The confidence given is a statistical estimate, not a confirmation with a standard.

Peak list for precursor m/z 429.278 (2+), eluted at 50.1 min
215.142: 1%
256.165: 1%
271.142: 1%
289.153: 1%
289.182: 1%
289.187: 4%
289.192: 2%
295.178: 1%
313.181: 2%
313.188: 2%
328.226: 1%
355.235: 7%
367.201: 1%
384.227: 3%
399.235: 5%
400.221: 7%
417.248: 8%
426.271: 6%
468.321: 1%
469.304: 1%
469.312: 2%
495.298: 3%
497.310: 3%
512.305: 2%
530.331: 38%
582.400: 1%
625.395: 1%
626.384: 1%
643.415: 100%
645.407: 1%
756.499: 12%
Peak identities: y3 at 289.187, y4 at 417.248, y5 at 530.331, y6 at 643.415, y7 at 756.499, b2 at 215.142, b3 at 328.226, y4-H2O at 399.235, y4-NH3 at 400.221, y6-NH3 at 626.384, int QAA at 271.142, int LQA at 313.188, int LLQ at 355.235, int LQAA at 384.227, int LLQA at 426.271, int LLLQ at 468.321
Best match: TLLLQAAK
Match probability: 0.99
Monoisotopic mass: 856.5382 Da
Intensity explained: 89%
Cleavages seen: 5 of 7
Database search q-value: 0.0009
Residues the ladder does not order: A6-K8

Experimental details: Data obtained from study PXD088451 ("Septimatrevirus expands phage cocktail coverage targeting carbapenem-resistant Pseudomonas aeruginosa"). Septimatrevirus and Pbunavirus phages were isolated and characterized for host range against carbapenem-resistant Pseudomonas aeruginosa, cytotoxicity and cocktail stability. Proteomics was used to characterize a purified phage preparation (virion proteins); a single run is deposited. enzyme=trypsin. MS used: timsTOF HT.